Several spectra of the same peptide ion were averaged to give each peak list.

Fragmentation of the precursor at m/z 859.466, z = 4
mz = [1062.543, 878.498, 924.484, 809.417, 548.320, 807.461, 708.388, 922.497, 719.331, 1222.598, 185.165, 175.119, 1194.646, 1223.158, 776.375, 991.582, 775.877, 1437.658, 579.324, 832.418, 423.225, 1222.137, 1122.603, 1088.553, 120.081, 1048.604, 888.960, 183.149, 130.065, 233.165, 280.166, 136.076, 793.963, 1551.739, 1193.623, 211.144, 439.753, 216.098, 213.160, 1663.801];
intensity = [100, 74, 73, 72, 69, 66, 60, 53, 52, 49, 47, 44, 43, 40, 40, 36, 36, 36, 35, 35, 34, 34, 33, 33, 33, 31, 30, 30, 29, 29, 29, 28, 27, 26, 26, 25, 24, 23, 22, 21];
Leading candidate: APEPVTLVAIGPLTN[Deamidated]IALLLSQC[Carbamidomethyl]PEC[Carbamidomethyl]KPYIR [90%]
Mods: deamidation on N15, carbamidomethylation on C23 and carbamidomethylation on C26 | Explained intensity: 61% | Backbone bonds with an ion: 13 of 30 | From protein: Non-specific ribonucleoside hydrolase RihC (rihC, P22564) | Residues: 114-144 | Taxon: Escherichia coli
Peak identities: 136.076 is immonium Y, 175.119 is y1, 183.149 is int PL-CO, 185.165 is int LV-CO, 211.144 is int PL, 213.160 is int LV, 216.098 is int SQ, 423.225 is int PEPV, 548.320 is y4, 708.388 is b7, 719.331 is y11++, 775.877 is y12++, 776.375 is y12++ M+1, 807.461 is b8, 832.418 is y13++, 878.498 is b9, 888.960 is y14++, 924.484 is y15++, 991.582 is b10, 1048.604 is b11, 1062.543 is y8, 1437.658 is y11

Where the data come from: The biological material was derived from Escherichia coli. Peptide fragmentation: HCD.